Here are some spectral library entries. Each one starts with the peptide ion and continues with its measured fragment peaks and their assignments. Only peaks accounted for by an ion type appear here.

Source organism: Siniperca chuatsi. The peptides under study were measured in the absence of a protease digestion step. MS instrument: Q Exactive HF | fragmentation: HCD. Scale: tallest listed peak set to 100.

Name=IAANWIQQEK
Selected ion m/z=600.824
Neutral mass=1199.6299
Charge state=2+
101.0715 / 7 <imm Q> | 102.0555 / 18 <imm E> | 129.1025 / 100 <y1-H2O> | 130.0873 / 4 <y1-NH3> | 147.1128 / 6 <y1>
157.1338 / 18 <a2> | 159.0920 / 7 <imm W> | 185.1287 / 23 <b2> | 257.1247 / 5 <int. AAN> | 387.1891 / 4 <y3-NH3>
404.2171 / 4 <y3> | 514.2619 / 5 <y4-H2O> | 515.2497 / 7 <y4-NH3> | 532.2734 / 8 <y4> | 645.3575 / 10 <y5>
831.4369 / 6 <y6> | 945.4791 / 4 <y7> | 1016.5198 / 7 <y8> | 1087.5569 / 4 <y9>
Confidence: 99%

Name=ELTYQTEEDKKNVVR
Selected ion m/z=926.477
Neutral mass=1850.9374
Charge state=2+
101.0713 / 7 <imm Q> | 136.0757 / 41 <imm Y> | 175.1189 / 54 <y1> | 215.1390 / 51 <a2> | 225.1230 / 16 <b2-H2O>
230.1128 / 7 <int. QT> | 237.1232 / 25 <int. TY-CO> | 243.1337 / 44 <b2> | 265.1183 / 17 <int. TY> | 274.1872 / 21 <y2>
292.1292 / 21 <int. YQ> | 326.1708 / 69 <b3-H2O> | 344.1815 / 51 <b3> | 373.2568 / 14 <y3> | 393.1767 / 19 <int. TYQ>
479.2511 / 7 <a4> | 487.2985 / 38 <y4> | 489.2347 / 24 <b4-H2O> | 507.2407 / 7 <b4> | 609.3275 / 18 <y10^2+>
615.3934 / 32 <y5> | 617.2958 / 7 <b5-H2O> | 635.3040 / 8 <b5> | 664.3523 / 13 <y11-H2O^2+> | 664.8474 / 29 <y11-NH3^2+>
673.3582 / 27 <y11^2+> | 718.3403 / 7 <b6-H2O> | 743.4874 / 59 <y6> | 745.8824 / 8 <y12-H2O^2+> | 754.8879 / 63 <y12^2+>
796.4057 / 12 <y13-H2O^2+> | 796.9032 / 16 <y13-NH3^2+> | 805.4131 / 76 <y13^2+> | 858.5179 / 29 <y7> | 861.9527 / 14 <y14^2+>
917.4716 / 100 <parent-H2O^2+> | 987.5586 / 40 <y8> | 1116.6017 / 45 <y9> | 1200.6249 / 6 <y10-NH3> | 1217.6490 / 96 <y10>
1327.6953 / 11 <y11-H2O> | 1328.6901 / 20 <y11-NH3> | 1345.7063 / 38 <y11> | 1508.7666 / 15 <y12> | 1609.8247 / 8 <y13>
Confidence: 99%

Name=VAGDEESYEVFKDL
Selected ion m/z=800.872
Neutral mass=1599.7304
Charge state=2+
101.0713 / 15 <int. AG-CO> | 102.0554 / 16 <imm E> | 120.0811 / 48 <imm F> | 129.0663 / 9 <int. AG> | 136.0758 / 43 <imm Y>
143.1180 / 100 <a2> | 171.1129 / 85 <b2> | 173.0553 / 14 <int. GD> | 217.0821 / 10 <int. ES> | 228.1336 / 20 <b3>
229.1182 / 17 <y2-H2O> | 244.0934 / 25 <int. AGD> | 245.0762 / 19 <int. DE> | 247.1306 / 11 <y2> | 259.0928 / 14 <int. EE>
276.1704 / 49 <int. FK> | 302.0974 / 17 <int. GDE> | 343.1616 / 20 <b4> | 373.1330 / 16 <int. AGDE> | 375.2244 / 61 <y3>
380.1461 / 13 <int. ESY> | 479.2156 / 12 <int. SYEV> | 522.2941 / 53 <y4> | 621.3665 / 21 <y5> | 750.4083 / 15 <y6>
913.4735 / 15 <y7> | 980.3859 / 13 <b9> | 1000.4945 / 26 <y8> | 1129.5426 / 16 <y9> | 1258.5806 / 10 <y10>
1430.6332 / 29 <y12> | 1501.6584 / 12 <y13>
Confidence: 99%

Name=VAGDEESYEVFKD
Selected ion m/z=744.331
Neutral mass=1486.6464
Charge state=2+
102.0554 / 38 <imm E> | 120.0811 / 100 <imm F> | 136.0760 / 51 <imm Y> | 143.1180 / 50 <a2> | 171.1129 / 46 <b2>
200.1403 / 10 <a3> | 228.1348 / 14 <b3> | 244.0932 / 12 <int. AGD> | 262.1411 / 20 <y2> | 302.1000 / 12 <int. GDE>
409.2082 / 19 <y3> | 431.1407 / 11 <int. GDEE> | 508.2773 / 10 <y4> | 887.4146 / 10 <y7> | 1317.5503 / 14 <y11>
Confidence: 99%